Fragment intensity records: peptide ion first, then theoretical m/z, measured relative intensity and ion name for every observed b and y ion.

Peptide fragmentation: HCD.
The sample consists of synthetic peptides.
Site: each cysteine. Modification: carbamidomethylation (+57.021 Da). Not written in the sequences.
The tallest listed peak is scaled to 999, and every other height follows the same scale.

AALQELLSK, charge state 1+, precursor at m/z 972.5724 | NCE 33
143.081	35	b2
147.113	62	y1
234.145	303	y2
256.166	258	b3
347.229	283	y3
384.224	292	b4
460.313	484	y4
513.267	999	b5
589.356	275	y5
626.351	597	b6
717.414	134	y6
739.435	116	b7
826.467	28	b8
830.498	108	y7
901.535	22	y8

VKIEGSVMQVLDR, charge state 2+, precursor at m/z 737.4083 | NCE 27
175.119	195	y1
228.171	598	b2
290.146	46	y2
341.255	274	b3
357.213	24	b7++
403.230	73	y3
470.297	152	b4
502.298	66	y4
527.319	37	b5
614.351	51	b6
623.827	56	y11++
630.357	109	y5
687.874	424	y12++
713.419	93	b7
761.397	270	y6
844.460	50	b8
860.466	102	y7
947.498	133	y8
972.518	37	b9
1004.519	654	y9
1071.587	50	b10
1133.562	768	y10
1184.671	23	b11
1246.646	999	y11
1299.698	58	b12

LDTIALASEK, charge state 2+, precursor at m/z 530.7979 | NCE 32
147.113	952	y1
229.118	701	b2
330.166	240	b3
363.187	270	y3
434.225	327	y4
547.309	327	y5
618.346	999	y6
731.430	323	y7
832.477	489	y8
947.504	400	y9

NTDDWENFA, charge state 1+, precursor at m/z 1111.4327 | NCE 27
216.098	230	b2
446.152	999	b4
632.231	845	b5
761.274	867	b6
1022.385	819	b8

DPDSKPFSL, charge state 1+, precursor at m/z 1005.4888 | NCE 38
213.087	830	b2
328.114	999	b3
366.202	117	y3
415.146	283	b4
463.255	220	y4

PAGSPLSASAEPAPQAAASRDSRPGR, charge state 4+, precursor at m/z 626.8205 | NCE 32
165.100	10	y3++
169.097	199	b2
175.119	52	y1
226.119	127	b3
286.667	572	y5++
313.151	250	b4
329.193	59	y3
344.180	15	y6++
410.203	48	b5
456.908	285	y13+++
480.587	19	y14+++
512.938	374	y15+++
523.287	131	b6
536.784	20	y10++
555.952	15	y16+++
572.326	77	y5
579.631	15	y17+++
608.642	38	y18+++
610.320	66	b7
632.321	42	y19+++
636.332	34	y12++
661.331	56	y20+++
681.357	64	b8
684.858	432	y13++
687.353	18	y6
699.026	21	y21+++
720.377	104	y14++
726.030	19	b23+++
731.377	160	y22+++
760.388	254	y23+++
768.389	56	b9
768.903	999	y15++
779.395	43	y24+++
803.074	26	y25+++
833.424	136	y16++
839.426	76	b10
868.943	103	y17++
912.459	104	y18++
947.978	30	y19++
966.974	26	b21++
968.468	89	b11
991.494	109	y20++
1048.036	19	y21++

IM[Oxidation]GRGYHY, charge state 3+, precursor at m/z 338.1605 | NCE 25
182.081	126	y1
237.628	2	b4++
261.127	7	b2
318.148	1	b3
319.140	67	y2
347.671	4	b6++
348.167	3	y5++
376.677	312	y6++
416.200	30	b7++
450.195	999	y7++
482.203	3	y3
531.271	1	b5
539.225	11	y4
694.334	23	b6
695.326	6	y5
752.347	4	y6

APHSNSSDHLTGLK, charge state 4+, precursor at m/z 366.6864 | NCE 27
147.113	520	y1
169.097	13	b2
254.119	34	b5++
260.197	70	y2
266.179	16	y5++
306.156	66	b3
317.218	214	y3
319.838	12	y9+++
334.708	339	y6++
392.222	183	y7++
393.188	19	b4
418.266	585	y4
432.549	673	y12+++
435.738	273	y8++
464.900	999	y13+++
467.194	84	b9++
479.254	248	y9++
507.231	37	b5
531.350	417	y5
536.275	82	y10++
579.791	503	y11++
594.263	34	b6
602.771	17	b12++
648.321	350	y12++
668.409	147	y6
783.436	96	y7
796.322	45	b8
870.468	84	y8
933.381	10	b9
957.500	76	y9
1071.543	17	y10
1158.575	13	y11

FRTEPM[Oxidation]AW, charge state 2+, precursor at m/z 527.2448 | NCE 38
205.097	999	y1
267.637	59	b4++
276.134	236	y2
304.177	135	b2
316.164	595	b5++
389.681	192	b6++
405.224	59	b3
534.267	880	b4
631.320	210	b5
778.355	429	b6
849.392	250	b7

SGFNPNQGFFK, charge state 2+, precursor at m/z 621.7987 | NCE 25
145.061	20	b2
147.113	68	y1
292.129	222	b3
294.181	104	y2
370.690	1	y6++
406.172	244	b4
419.216	156	y7++
441.250	25	y3
476.238	166	y8++
498.271	90	y4
503.225	12	b5
549.772	59	y9++
578.283	12	y10++
617.268	12	b6
626.330	39	y5
740.373	56	y6
745.326	13	b7
802.348	3	b8
837.425	999	y7
949.416	16	b9
951.468	241	y8
1096.485	11	b10
1098.537	13	y9
1155.558	2	y10